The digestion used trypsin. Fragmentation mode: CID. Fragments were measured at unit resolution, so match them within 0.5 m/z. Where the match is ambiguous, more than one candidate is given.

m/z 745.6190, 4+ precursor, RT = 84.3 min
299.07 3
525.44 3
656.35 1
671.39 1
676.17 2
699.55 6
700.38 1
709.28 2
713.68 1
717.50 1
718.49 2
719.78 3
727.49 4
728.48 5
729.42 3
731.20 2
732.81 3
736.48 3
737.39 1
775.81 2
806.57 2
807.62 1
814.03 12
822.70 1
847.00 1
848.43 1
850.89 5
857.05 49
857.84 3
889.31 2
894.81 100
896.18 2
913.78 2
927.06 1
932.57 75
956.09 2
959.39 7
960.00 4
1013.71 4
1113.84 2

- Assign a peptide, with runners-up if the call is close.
  NALLENVTVADDGKIDFDDKSVTENTR
Est. probability: 99%

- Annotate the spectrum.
  y9^2+ = 525.44, y18^2+ = 1013.71, y18^3+ = 676.17, y19^3+ = 709.28, y20^2+ = 1113.84, y22^3+ = 814.03, y23^3+ = 857.05, y24^3+ = 894.81, y25^3+ = 932.57, b3 = 299.07, b7-H2O = 736.48, b7-H2O iso1 = 737.39